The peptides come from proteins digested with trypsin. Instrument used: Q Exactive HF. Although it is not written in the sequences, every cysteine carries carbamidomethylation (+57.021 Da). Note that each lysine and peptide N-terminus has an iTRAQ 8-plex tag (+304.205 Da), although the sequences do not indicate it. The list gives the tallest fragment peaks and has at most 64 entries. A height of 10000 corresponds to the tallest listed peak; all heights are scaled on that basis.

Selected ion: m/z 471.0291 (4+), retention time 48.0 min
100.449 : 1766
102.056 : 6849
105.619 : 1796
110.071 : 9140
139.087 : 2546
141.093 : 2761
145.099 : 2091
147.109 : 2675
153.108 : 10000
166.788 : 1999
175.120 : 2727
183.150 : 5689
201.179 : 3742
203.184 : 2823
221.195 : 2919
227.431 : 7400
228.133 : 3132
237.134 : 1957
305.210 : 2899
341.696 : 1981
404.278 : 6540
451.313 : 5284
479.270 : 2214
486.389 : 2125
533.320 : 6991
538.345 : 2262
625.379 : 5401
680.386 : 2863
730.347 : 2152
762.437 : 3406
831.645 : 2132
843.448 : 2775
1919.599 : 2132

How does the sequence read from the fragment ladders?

The 4+ precursor at m/z 471.0291 corresponds to a neutral mass of 1880.087 Da.

y ladder (C-terminus first), start = water + proton (19.018):
y1 451.313: +432.295 = K(+304.21)
y2 538.345: +87.032 = S
y3 625.379: +87.034 = S
y4 762.437: +137.058 = H
Delta mass, final y ion to intact peptide (MH+): 1118.66 = an unresolved gap

b ions read from the N-terminal end; the starting point is a proton (1.007):
b1 404.278: +403.271 = V with the terminal +304.21
b2 533.320: +129.042 = E
b3 680.386: +147.066 = F

Between the cleavages of b 680.386 and y 762.437, by the precursor mass: 439.28 = an unresolved gap

Sequence with mass gaps: VEF[439.28]HSSK.

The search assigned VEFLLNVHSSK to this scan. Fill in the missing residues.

The gap of 439.28 is LLNV, calculated 439.279.
Peptide mass: 1880.098 Da (calculated).

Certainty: very high
Annotated peaks:
| m/z | ion |
|---|---|
| 451.313 | y1 |
| 538.345 | y2 |
| 625.379 | y3 |
| 762.437 | y4 |
| 404.278 | b1 |
| 533.320 | b2 |
| 680.386 | b3 |
| 479.270 | y6-H2O++ |
| 102.056 | imm. E |
| 110.071 | imm. H |
| 305.210 | cleaved tag |